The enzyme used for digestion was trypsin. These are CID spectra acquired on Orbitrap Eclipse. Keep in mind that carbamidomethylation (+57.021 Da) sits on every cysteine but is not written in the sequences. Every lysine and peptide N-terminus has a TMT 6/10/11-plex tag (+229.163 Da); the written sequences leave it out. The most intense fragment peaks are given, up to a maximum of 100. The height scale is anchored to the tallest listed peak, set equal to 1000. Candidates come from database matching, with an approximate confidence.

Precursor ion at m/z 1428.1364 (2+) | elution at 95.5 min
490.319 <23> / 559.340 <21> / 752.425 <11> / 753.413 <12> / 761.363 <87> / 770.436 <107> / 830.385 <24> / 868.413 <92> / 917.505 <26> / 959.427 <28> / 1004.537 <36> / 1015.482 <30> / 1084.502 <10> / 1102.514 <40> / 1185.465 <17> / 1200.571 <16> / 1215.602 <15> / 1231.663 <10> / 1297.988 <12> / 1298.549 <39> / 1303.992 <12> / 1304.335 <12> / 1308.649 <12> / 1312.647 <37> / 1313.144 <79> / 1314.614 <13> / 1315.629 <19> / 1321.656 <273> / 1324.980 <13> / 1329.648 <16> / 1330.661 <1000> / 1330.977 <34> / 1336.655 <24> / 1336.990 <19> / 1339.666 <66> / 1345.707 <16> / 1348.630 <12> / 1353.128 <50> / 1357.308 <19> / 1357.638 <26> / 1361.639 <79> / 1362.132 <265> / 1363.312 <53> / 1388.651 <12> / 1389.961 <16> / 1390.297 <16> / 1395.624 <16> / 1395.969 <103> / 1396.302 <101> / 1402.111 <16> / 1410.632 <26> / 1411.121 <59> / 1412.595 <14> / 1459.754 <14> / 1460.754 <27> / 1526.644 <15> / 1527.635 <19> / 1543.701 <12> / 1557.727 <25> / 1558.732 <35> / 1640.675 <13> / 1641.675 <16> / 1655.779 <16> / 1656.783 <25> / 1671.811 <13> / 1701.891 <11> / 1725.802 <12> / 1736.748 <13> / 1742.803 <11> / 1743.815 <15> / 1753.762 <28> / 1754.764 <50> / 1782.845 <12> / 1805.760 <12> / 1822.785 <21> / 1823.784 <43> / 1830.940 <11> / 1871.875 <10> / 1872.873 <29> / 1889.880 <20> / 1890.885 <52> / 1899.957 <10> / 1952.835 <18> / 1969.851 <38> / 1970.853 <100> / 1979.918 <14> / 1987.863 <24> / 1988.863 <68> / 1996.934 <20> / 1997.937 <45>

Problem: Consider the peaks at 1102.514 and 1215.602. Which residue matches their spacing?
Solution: The distance between the peaks is 113.088, which fits the residue mass of leucine or isoleucine (L/I), 113.084.

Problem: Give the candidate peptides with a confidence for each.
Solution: NTSNDS[Phospho]EQINNNLSFPNS[Phospho]NK (99%)

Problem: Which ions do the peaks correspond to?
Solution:
| m/z | ion |
|---|---|
| 770.436 | y5-H3PO4 |
| 1970.853 | b15-NH3 |
| 868.413 | y5 |
| 761.363 | b5 |
| 1754.764 | b13 13C |
| 1997.937 | y15-H3PO4 13C |
| 1823.784 | b14-H2O 13C |
| 1102.514 | y7 |
| 1298.549 | b9 |
| 1969.851 | b15-H2O |
| 1004.537 | y7-H3PO4 |
| 1558.732 | y11 13C |
| 1015.482 | y6 |
| 1753.762 | b13 |
| 959.427 | b7-H3PO4 |
| 917.505 | y6-H3PO4 |
| 1557.727 | y11 |
| 1656.783 | b13-H3PO4 13C |
| 830.385 | b6-H3PO4 |
| 1987.863 | b15 |
| 490.319 | y2 |
| 1822.785 | b14-H2O |
| 559.340 | y3-H3PO4 |
| 1996.934 | y15-H3PO4 |
| 1889.880 | b15-H3PO4 |
| 1527.635 | b11 13C |
| 1185.465 | b8 |
| 1329.648 | y9 |
| 1641.675 | b12 13C |
| 1345.707 | y10-H3PO4 |
| 1655.779 | b13-H3PO4 |
| 1200.571 | b9-H3PO4 |
| 1743.815 | b14-H3PO4 13C |
| 1215.602 | y8 |
| 1526.644 | b11 |
| 1412.595 | b10 |
| 1459.754 | y11-H3PO4 |
| 1736.748 | b13-NH3 |
| 1640.675 | b12 |
| 1314.614 | b10-H3PO4 |
| 1742.803 | b14-H3PO4 |
| 1084.502 | y7-H2O |
| 1231.663 | y9-H3PO4 |

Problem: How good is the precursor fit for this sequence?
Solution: The computed m/z is 1428.1362; the error is therefore +0.2 ppm.

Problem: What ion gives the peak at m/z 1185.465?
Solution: m/z 1185.465 corresponds to b8, i.e. the first 8 residues (NTSNDSEQ), charge 1+.